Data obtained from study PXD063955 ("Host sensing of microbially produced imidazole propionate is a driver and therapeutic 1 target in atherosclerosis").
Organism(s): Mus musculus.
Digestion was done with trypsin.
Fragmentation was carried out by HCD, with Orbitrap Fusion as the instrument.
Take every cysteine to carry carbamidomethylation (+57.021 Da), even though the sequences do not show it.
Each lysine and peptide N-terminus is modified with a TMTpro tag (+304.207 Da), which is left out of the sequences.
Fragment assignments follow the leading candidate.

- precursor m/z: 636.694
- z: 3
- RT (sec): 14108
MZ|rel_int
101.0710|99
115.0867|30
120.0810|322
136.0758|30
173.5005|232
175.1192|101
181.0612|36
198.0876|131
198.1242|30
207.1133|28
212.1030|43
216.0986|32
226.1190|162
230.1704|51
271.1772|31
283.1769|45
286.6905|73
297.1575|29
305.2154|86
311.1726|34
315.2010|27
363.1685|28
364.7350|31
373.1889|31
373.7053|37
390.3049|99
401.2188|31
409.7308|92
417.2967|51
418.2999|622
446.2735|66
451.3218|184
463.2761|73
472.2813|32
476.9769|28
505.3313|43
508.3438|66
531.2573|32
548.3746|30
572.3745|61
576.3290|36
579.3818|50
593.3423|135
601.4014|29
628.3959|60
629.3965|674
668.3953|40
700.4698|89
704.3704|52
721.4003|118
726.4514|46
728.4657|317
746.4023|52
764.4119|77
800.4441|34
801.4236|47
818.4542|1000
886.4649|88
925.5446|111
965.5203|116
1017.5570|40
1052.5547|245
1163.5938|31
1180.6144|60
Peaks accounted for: 175.1192 = y_1; 446.2735 = y_4; 593.3423 = y_5; 721.4003 = y_6; 818.4542 = y_7; 409.7308 = y_7²⁺; 965.5203 = y_8; 1052.5547 = y_9; 1180.6144 = y_10; 418.2999 = b_1; 572.3745 = b_3; 629.3965 = b_4; 728.4657 = b_5; 271.1772 = y_2-NH3; 704.3704 = y_6-NH3; 800.4441 = y_7-H2O; 801.4236 = y_7-NH3; 401.2188 = y_7-NH3²⁺; 1163.5938 = y_10-NH3; 925.5446 = b_7-H2O; 390.3049 = a_1; 601.4014 = a_4; 700.4698 = a_5; 198.0876 = int QS-H2O; 198.1242 = int PQ-CO; 212.1030 = int PGG; 216.0986 = int QS; 226.1190 = int PQ; 311.1726 = int PGGV; 363.1685 = int QSF; 373.1889 = int FPQ; 531.2573 = int PQFSA; 101.0710 = imm. Q; 120.0810 = imm. F; 305.2154 = intact tag
Plausible peptides:
1. LPGGVQSFPQFSALR (99%)
Calculated mass: 1907.0590 Da; Intensity explained: 76%; Bond coverage: 11 of 14; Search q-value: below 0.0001; Source protein: E3 ubiquitin-protein ligase HUWE1 (Huwe1, Q7TMY8); Location: 1226-1240; Protein's organism: Mus musculus; Precursor neutral mass: 1907.060 Da